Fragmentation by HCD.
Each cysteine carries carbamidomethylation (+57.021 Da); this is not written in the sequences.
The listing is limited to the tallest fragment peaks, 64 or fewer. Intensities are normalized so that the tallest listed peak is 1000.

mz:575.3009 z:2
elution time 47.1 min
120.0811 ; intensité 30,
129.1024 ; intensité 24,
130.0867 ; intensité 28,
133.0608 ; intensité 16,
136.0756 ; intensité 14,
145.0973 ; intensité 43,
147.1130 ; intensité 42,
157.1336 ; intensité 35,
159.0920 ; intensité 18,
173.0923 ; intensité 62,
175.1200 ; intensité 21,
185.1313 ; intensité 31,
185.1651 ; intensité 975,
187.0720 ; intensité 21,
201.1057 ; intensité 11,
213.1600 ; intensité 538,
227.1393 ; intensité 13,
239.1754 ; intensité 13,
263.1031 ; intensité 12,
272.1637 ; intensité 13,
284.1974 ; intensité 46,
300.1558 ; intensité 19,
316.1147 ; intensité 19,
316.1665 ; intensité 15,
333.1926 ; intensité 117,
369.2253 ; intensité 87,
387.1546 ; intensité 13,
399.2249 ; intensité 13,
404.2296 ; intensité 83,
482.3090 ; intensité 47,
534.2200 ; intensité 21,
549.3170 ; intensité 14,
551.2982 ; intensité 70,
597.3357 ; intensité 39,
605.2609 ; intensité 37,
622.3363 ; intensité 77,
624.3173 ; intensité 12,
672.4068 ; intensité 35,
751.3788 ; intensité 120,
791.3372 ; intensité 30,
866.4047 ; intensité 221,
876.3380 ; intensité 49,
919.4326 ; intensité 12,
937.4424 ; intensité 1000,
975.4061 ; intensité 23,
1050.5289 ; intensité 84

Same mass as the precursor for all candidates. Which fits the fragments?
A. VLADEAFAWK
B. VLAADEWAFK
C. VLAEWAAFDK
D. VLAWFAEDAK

Selected: A, VLADEAFAWK. Matches (b and y ions) = 12 for A, 7 for B, 6 for C and 6 for D.

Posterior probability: 99%
Assignments: 147.1130 y1+ | 333.1926 y2+ | 404.2296 y3+ | 551.2982 y4+ | 622.3363 y5+ | 751.3788 y6+ | 866.4047 y7+ | 937.4424 y8+ | 1050.5289 y9+ | 213.1600 b2+ | 284.1974 b3+ | 399.2249 b4+ | 129.1024 y1-H2O+ | 130.0867 y1-NH3+ | 316.1665 y2-NH3+ | 919.4326 y8-H2O+ | 185.1651 a2+ | 187.0720 internal AD | 300.1558 internal LAD | 316.1147 internal ADE | 387.1546 internal ADEA | 120.0811 immonium F | 159.0920 immonium W